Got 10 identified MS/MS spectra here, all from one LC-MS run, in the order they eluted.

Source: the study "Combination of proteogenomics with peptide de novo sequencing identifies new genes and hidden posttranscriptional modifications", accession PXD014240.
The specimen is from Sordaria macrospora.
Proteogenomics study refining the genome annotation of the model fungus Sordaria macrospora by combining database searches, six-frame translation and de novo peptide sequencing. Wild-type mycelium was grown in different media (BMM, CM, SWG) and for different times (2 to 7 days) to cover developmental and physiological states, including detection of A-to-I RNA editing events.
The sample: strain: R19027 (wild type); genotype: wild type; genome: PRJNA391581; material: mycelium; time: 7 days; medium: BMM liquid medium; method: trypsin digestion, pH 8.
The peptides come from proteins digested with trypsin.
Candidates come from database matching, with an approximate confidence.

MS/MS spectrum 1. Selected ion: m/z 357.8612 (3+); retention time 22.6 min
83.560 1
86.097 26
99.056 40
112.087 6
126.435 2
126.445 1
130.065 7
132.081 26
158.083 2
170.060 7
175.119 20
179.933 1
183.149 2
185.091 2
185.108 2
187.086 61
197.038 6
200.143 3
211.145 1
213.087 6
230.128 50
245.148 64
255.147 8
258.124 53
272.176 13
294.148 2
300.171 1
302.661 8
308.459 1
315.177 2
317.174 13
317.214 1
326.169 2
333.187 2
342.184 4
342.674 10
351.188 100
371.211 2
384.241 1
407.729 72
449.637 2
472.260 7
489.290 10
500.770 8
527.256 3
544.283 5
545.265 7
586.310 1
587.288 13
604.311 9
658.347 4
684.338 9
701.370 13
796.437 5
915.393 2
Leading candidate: AWLPDTGRR
Confidence: almost certain
Elemental formula: C47H74N16O13
Precursor mass error: -0.3 ppm
Cleavages seen: 7 of 8
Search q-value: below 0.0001
Taxon: Sordaria macrospora
Residues the ladder does not order: G7-R8
Fragment assignments:
* 86.10 = imm(L/I)
* 112.09 = imm(R-NH3)
* 175.12 = y1
* 183.15 = internal LP-CO
* 185.09 = internal PD-CO
* 211.15 = internal LP
* 213.09 = internal PD
* 230.13 = a2
* 245.15 = y4++
* 258.12 = b2
* 272.18 = internal WL-CO
* 294.15 = y5-NH3++
* 300.17 = internal WL
* 302.66 = y5++
* 315.18 = internal TGR
* 326.17 = internal LPD
* 342.18 = y6-H2O++
* 342.67 = y6-NH3++
* 351.19 = y6++
* 371.21 = b3
* 407.73 = y7++
* 472.26 = y4-NH3
* 489.29 = y4
* 500.77 = y8++
* 527.26 = internal PDTGR
* 586.31 = y5-H2O
* 587.29 = y5-NH3
* 604.31 = y5
* 684.34 = b6
* 701.37 = y6
* 796.44 = y7-H2O

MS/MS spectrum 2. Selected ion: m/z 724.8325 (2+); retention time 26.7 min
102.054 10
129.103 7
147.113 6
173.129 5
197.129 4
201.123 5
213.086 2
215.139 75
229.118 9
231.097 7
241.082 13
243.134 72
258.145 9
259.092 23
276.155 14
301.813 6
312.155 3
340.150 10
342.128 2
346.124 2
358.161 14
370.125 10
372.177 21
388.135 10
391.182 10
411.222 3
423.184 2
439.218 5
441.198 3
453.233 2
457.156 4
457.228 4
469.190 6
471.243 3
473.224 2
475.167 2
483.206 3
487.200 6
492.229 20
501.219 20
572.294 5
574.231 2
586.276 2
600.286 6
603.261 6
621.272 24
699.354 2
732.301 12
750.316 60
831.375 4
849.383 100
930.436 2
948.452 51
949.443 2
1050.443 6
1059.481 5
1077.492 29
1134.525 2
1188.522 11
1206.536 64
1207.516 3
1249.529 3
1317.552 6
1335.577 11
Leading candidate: LEEEVVEETDEK
Confidence: almost certain
Elemental formula: C60H97N13O28
Precursor mass error: -4.2 ppm
Cleavages seen: 11 of 11
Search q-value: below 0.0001
Taxon: Sordaria macrospora
Residues the ladder does not order: none
Fragment assignments:
* 102.05 = imm(E)
* 129.10 = y1-H2O
* 147.11 = y1
* 201.12 = internal EV-CO
* 213.09 = internal ET-H2O
* 215.14 = a2
* 229.12 = internal EV
* 231.10 = internal ET
* 241.08 = internal EE-H2O
* 243.13 = b2
* 258.15 = y2-H2O
* 259.09 = internal EE
* 276.16 = y2
* 340.15 = internal EEV-H2O
* 346.12 = internal ETD
* 358.16 = internal EEV
* 370.13 = internal EEE-H2O
* 372.18 = b3
* 388.14 = internal EEE
* 391.18 = y3
* 457.23 = internal EEVV
* 473.22 = a4
* 475.17 = internal EETD
* 483.21 = b4-H2O
* 487.20 = internal EEEV
* 492.23 = y4
* 501.22 = b4
* 572.29 = a5
* 600.29 = b5
* 603.26 = y5-H2O
* 621.27 = y5
* 699.35 = b6
* 732.30 = y6-H2O
* 750.32 = y6
* 831.38 = y7-H2O
* 849.38 = y7
* 930.44 = y8-H2O
* 948.45 = y8
* 1059.48 = y9-H2O
* 1077.49 = y9
* 1188.52 = y10-H2O
* 1206.54 = y10
* 1335.58 = y11

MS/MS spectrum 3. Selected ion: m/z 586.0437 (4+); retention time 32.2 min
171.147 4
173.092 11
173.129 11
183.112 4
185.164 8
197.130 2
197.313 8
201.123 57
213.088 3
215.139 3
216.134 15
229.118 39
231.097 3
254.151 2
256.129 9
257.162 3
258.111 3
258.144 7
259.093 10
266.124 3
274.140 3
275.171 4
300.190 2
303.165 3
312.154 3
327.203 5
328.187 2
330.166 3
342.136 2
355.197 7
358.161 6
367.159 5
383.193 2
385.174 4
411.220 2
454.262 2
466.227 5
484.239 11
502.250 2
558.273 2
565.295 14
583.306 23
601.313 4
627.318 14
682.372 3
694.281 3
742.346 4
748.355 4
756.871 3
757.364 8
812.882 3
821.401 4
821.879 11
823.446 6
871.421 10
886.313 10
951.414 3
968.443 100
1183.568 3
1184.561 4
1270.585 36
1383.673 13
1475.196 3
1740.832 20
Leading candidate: VETATVVEEISSKPEDSQHQK
Confidence: almost certain
Elemental formula: C98H161N27O39
Precursor mass error: +0.5 ppm
Cleavages seen: 13 of 20
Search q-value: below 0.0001
Taxon: Sordaria macrospora
Residues the ladder does not order: V1-E2, A4-T5, S12-K13, P14-E15, S17-H19, Q20-K21
Fragment assignments:
* 173.09 = internal TA
* 201.12 = a2
* 213.09 = internal ET-H2O
* 216.13 = internal SK
* 229.12 = b2
* 231.10 = internal ET
* 256.13 = internal TAT-H2O
* 257.16 = y2-H2O
* 258.14 = y2-NH3
* 259.09 = internal EE
* 266.12 = internal QH
* 274.14 = internal TAT
* 275.17 = y2
* 300.19 = internal TVV
* 303.17 = internal SSK
* 312.15 = b3-H2O
* 328.19 = internal VVE
* 330.17 = b3
* 355.20 = internal KPE
* 358.16 = internal VEE
* 383.19 = b4-H2O
* 484.24 = b5-H2O
* 502.25 = b5
* 583.31 = b6-H2O
* 601.31 = b6
* 627.32 = y5
* 682.37 = b7-H2O
* 694.28 = internal PEDSQH
* 742.35 = y6
* 748.36 = y13-NH3++
* 756.87 = y13++
* 812.88 = y14-NH3++
* 821.40 = y14++
* 951.41 = y8-NH3
* 968.44 = y8
* 1183.57 = y10
* 1270.59 = y11
* 1383.67 = y12
* 1740.83 = y15

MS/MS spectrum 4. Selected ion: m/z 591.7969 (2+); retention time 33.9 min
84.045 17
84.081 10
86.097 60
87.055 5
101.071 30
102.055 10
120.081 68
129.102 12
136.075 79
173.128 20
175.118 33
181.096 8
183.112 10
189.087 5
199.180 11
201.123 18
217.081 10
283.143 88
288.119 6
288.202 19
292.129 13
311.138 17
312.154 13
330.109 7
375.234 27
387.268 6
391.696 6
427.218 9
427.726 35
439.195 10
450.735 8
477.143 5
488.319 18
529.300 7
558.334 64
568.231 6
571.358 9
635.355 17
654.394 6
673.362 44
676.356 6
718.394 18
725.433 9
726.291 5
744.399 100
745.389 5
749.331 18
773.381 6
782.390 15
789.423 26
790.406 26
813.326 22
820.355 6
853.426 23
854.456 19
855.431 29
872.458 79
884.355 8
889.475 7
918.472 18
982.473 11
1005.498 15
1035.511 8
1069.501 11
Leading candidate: LSEAM[Oxidation]M[Oxidation]LSLR
Confidence: almost certain
Elemental formula: C48H87N13O17S2
Precursor mass error: +0.7 ppm
Cleavages seen: 9 of 9
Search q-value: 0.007
Taxon: Sordaria macrospora
Residues the ladder does not order: none
Fragment assignments:
* 84.05 = imm(E-H2O)
* 86.10 = imm(L/I)
* 102.06 = imm(E)
* 173.13 = a2
* 175.12 = y1
* 183.11 = b2-H2O
* 201.12 = b2
* 288.12 = internal SEA
* 288.20 = y2
* 312.15 = b3-H2O
* 375.23 = y3
* 391.70 = y6++
* 427.22 = y7++
* 488.32 = y4
* 571.36 = y5-CH4SO
* 635.36 = y5
* 718.39 = y6-CH4SO
* 782.39 = y6
* 789.42 = y7-CH4SO
* 853.43 = y7
* 918.47 = y8-CH4SO
* 982.47 = y8
* 1005.50 = y9-CH4SO
* 1069.50 = y9
Probably co-isolated: FYQADGNVLR, charge 2, m/z 591.80; its peaks: b2 311.14, y3 387.27, b3 439.20, y5 558.33, y6 673.36, y7 744.40, y8 872.46

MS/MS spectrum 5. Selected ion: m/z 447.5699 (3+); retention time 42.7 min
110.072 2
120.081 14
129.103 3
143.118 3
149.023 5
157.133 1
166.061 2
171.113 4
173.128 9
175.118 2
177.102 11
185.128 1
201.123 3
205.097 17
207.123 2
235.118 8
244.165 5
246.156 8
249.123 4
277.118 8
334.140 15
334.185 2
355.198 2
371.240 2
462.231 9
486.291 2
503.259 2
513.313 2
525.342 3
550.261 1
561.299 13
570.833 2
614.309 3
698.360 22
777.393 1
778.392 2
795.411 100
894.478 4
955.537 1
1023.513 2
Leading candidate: LGFEVPHVSEAR
Confidence: almost certain
Elemental formula: C60H93N17O18
Precursor mass error: -0.4 ppm
Cleavages seen: 10 of 11
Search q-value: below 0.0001
Taxon: Sordaria macrospora
Residues the ladder does not order: S9-E10
Fragment assignments:
* 110.07 = imm(H)
* 120.08 = imm(F)
* 143.12 = a2
* 171.11 = b2
* 175.12 = y1
* 177.10 = internal GF-CO
* 205.10 = internal GF
* 207.12 = internal PH-CO
* 235.12 = internal PH
* 246.16 = y2
* 249.12 = internal FE-CO
* 277.12 = internal FE
* 334.14 = internal GFE
* 334.19 = internal VPH
* 462.23 = y4
* 503.26 = y9-H2O++
* 550.26 = internal PHVSE
* 561.30 = y5
* 614.31 = y11++
* 698.36 = y6
* 777.39 = y7-H2O
* 795.41 = y7
* 894.48 = y8
* 1023.51 = y9

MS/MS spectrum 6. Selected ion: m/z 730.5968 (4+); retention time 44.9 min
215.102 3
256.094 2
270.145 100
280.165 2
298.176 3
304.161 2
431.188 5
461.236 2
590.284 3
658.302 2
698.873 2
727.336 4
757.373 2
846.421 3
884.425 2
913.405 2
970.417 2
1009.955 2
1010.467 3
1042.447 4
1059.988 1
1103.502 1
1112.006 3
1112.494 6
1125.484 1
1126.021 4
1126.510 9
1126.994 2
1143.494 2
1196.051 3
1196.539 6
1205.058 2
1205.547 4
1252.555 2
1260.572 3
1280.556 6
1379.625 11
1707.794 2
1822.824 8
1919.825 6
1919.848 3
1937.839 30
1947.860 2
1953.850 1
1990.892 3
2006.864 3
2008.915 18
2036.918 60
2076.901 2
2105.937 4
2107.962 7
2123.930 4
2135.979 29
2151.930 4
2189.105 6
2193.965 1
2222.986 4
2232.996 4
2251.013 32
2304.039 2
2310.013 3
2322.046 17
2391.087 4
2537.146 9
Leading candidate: SPLYEHGEETHVKEADDVVDASQLPPG
Confidence: almost certain
Elemental formula: C126H191N33O47
Precursor mass error: +0.4 ppm
Cleavages seen: 19 of 26
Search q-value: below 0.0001
Taxon: Sordaria macrospora
Residues the ladder does not order: S1-L3, G7-E8, K13-A15, P25-G27
Fragment assignments:
* 215.10 = internal DV
* 270.15 = y3
* 280.17 = b3-H2O
* 298.18 = b3
* 461.24 = b4
* 590.28 = b5
* 727.34 = b6
* 913.41 = b8
* 1009.96 = b18-H2O++
* 1042.45 = b9
* 1059.99 = b19-NH3++
* 1125.48 = b10-H2O
* 1126.02 = b20++
* 1143.49 = b10
* 1196.05 = b22-H2O++
* 1196.54 = b22-NH3++
* 1205.06 = b22++
* 1252.56 = a11
* 1260.57 = b23-NH3++
* 1280.56 = b11
* 1379.63 = b12
* 1707.79 = b15
* 1822.82 = b16
* 1919.85 = b17-H2O
* 1937.84 = b17
* 2008.92 = a18
* 2036.92 = b18
* 2135.98 = b19
* 2233.00 = b20-H2O
* 2251.01 = b20
* 2304.04 = b21-H2O
* 2322.05 = b21
* 2391.09 = b22-H2O
* 2537.15 = b23

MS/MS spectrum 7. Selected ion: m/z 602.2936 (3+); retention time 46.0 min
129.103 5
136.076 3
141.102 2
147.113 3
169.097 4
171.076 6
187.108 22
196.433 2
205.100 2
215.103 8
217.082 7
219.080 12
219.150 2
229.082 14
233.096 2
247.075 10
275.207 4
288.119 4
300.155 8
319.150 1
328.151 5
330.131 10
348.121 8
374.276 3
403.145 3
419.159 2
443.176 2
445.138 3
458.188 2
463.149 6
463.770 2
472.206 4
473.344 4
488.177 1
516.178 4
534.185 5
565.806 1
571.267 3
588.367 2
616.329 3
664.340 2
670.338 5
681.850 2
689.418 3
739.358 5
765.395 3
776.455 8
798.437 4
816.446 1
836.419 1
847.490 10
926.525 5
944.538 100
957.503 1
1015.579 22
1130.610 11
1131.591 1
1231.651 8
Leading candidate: [Acetyl]-ADVDMTDAPASTDVVKK
Confidence: almost certain
Elemental formula: C75H125N19O30S
Precursor mass error: +1.6 ppm
Cleavages seen: 15 of 16
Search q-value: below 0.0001
Taxon: Sordaria macrospora
Residues the ladder does not order: A1-D2
Fragment assignments:
* 129.10 = y1-H2O
* 141.10 = internal AP-CO
* 147.11 = y1
* 169.10 = internal AP
* 187.11 = internal DV-CO
* 205.10 = internal MT-CO
* 215.10 = internal DV
* 217.08 = internal TD
* 219.08 = internal DM-CO
* 229.08 = b2
* 233.10 = internal MT
* 247.08 = internal DM
* 275.21 = y2
* 288.12 = internal TDA
* 300.16 = a3
* 328.15 = b3
* 330.13 = internal DVD
* 348.12 = internal DMT
* 374.28 = y3
* 419.16 = internal MTDA
* 443.18 = b4
* 463.15 = internal DMTD
* 463.77 = y9-H2O++
* 472.21 = internal PASTD
* 473.34 = y4
* 565.81 = y11++
* 588.37 = y5
* 616.33 = y12++
* 681.85 = y13++
* 689.42 = y6
* 739.36 = y14++
* 776.46 = y7
* 847.49 = y8
* 926.53 = y9-H2O
* 944.54 = y9
* 1015.58 = y10
* 1130.61 = y11
* 1231.65 = y12

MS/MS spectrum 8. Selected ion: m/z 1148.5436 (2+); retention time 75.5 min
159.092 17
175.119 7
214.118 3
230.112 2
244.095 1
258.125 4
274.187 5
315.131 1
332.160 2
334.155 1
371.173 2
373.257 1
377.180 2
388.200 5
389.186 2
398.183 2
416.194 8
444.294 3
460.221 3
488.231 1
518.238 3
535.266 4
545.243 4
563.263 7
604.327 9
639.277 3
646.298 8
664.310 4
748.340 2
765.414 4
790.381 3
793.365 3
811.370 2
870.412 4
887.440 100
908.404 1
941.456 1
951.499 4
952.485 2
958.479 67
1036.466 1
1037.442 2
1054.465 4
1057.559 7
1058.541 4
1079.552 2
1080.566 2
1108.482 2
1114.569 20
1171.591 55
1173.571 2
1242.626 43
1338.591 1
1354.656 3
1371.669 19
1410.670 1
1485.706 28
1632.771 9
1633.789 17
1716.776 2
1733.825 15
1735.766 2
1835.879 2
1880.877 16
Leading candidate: SAAWFTFNEAGGVAPGEC[Carbamidomethyl]AVVR
Confidence: almost certain
Elemental formula: C102H150N28O31S
Precursor mass error: -0.7 ppm
Cleavages seen: 18 of 21
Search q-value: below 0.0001
Taxon: Sordaria macrospora
Residues the ladder does not order: S1-A3, G16-E17
Fragment assignments:
* 159.09 = imm(W)
* 175.12 = y1
* 214.12 = internal GGV
* 230.11 = b3
* 244.10 = internal NE
* 258.13 = internal AW
* 274.19 = y2
* 315.13 = internal NEA
* 334.16 = internal WF
* 373.26 = y3
* 388.20 = a4
* 398.18 = b4-H2O
* 416.19 = b4
* 444.29 = y4
* 535.27 = a5
* 563.26 = b5
* 604.33 = y5
* 646.30 = b6-H2O
* 664.31 = b6
* 790.38 = y7
* 793.37 = b7-H2O
* 811.37 = b7
* 870.41 = y8-NH3
* 887.44 = y8
* 908.40 = b8-NH3
* 941.46 = y9-NH3
* 958.48 = y9
* 1037.44 = b9-NH3
* 1054.47 = b9
* 1057.56 = y10
* 1108.48 = b10-NH3
* 1114.57 = y11
* 1171.59 = y12
* 1242.63 = y13
* 1354.66 = y14-NH3
* 1371.67 = y14
* 1485.71 = y15
* 1632.77 = y16
* 1733.83 = y17
* 1880.88 = y18

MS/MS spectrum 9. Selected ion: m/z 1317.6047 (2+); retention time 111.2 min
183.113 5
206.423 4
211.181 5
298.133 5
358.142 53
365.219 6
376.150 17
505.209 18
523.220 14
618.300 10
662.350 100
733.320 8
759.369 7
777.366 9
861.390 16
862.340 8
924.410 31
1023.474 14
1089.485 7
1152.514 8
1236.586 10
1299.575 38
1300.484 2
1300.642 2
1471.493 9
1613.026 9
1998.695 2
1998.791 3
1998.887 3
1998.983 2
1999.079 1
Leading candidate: EVM[Oxidation]FLNEVEDIFEVM[Oxidation]DPAEFAK
Confidence: highly likely
Elemental formula: C118H176N24O40S2
Precursor mass error: +1.2 ppm
Cleavages seen: 10 of 21
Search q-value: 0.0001
Taxon: Sordaria macrospora
Residues the ladder does not order: E1-M3, N6-I11, P17-E19, F20-K22
Fragment assignments:
* 358.14 = b3-H2O
* 365.22 = y3
* 376.15 = b3
* 505.21 = b4-H2O
* 523.22 = b4
* 618.30 = b5-H2O
* 662.35 = y6
* 733.32 = b6-NH3
* 759.37 = y7-H2O
* 777.37 = y7
* 861.39 = b7-H2O
* 924.41 = y8
* 1023.47 = y9
* 1089.49 = b9-H2O
* 1152.51 = y10
* 1299.58 = y11
* 1998.89 = y17

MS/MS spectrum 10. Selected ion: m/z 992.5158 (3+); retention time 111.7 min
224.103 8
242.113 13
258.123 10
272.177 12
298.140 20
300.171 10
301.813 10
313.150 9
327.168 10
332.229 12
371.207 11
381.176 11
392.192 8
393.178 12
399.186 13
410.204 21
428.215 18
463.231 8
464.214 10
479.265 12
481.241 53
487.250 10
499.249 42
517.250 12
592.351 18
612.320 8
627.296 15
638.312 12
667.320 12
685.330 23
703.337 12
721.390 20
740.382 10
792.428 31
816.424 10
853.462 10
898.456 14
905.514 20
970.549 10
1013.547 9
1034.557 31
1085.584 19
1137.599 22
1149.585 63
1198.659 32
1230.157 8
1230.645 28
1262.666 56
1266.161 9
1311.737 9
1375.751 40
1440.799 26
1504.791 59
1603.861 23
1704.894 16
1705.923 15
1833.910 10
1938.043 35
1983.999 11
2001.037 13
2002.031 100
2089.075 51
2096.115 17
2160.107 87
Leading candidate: SVGTTAWIASPAETVELLDELAELM[Oxidation]GKK
Confidence: almost certain
Elemental formula: C131H215N31O45S
Precursor mass error: +1.6 ppm
Cleavages seen: 17 of 27
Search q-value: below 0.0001
Taxon: Sordaria macrospora
Residues the ladder does not order: S1-W7, P11-E13, G26-K28
Fragment assignments:
* 258.12 = internal AW
* 272.18 = internal WI-CO
* 298.14 = internal PAE
* 300.17 = internal WI
* 327.17 = b4-H2O
* 332.23 = y3
* 371.21 = internal AWI
* 399.19 = internal PAET
* 428.22 = b5-H2O
* 479.27 = y4
* 499.25 = b6-H2O
* 592.35 = y5
* 627.30 = internal PAETVE
* 685.33 = b7-H2O
* 703.34 = b7
* 721.39 = y6
* 792.43 = y7
* 816.42 = b8
* 905.51 = y8
* 1034.56 = y9
* 1085.58 = y10-CH4SO
* 1149.59 = y10
* 1262.67 = y11
* 1375.75 = y12
* 1440.80 = y13-CH4SO
* 1504.79 = y13
* 1603.86 = y14
* 1704.89 = y15
* 1938.04 = y18-CH4SO
* 2002.03 = y18
* 2089.08 = y19
* 2096.12 = y20-CH4SO
* 2160.11 = y20